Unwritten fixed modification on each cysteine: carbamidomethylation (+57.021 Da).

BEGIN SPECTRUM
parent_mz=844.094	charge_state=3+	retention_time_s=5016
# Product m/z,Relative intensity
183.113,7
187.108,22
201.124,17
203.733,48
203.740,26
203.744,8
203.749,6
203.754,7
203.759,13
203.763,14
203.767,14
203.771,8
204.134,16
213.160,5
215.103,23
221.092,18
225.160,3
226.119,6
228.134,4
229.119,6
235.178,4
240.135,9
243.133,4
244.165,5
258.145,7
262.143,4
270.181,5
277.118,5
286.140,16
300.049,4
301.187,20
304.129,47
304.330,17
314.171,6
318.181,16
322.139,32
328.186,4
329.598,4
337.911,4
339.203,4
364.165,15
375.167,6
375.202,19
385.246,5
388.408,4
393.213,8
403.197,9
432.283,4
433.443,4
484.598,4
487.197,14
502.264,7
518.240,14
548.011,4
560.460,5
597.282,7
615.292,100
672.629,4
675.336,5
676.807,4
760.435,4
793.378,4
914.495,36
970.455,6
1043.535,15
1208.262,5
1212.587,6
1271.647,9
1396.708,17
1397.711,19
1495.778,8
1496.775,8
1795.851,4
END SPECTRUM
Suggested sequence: YGTVVALEIPRPVEDFEPPGCGK
Reliability: very likely, 90%
Modifications: only the fixed ones | Backbone bonds with an ion: 6 of 22 | Neutral mass: 2529.260 Da | Residues whose order the peaks leave open: Y1-G2, V4-E17, P19-G20, G22-K23
Peaks accounted for:
y2-NH3 187.108
y2 204.134
b2 221.092
GTV-H2O internal 240.135
GTV internal 258.145
VVA internal 270.181
b3-H2O 304.129
ALE internal 314.171
b3 322.139
y3 364.165
b4-H2O 403.197
b5-H2O 502.264
y5 518.240
y6 615.292

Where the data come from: Digestion was done with trypsin. Instrument used: Q Exactive.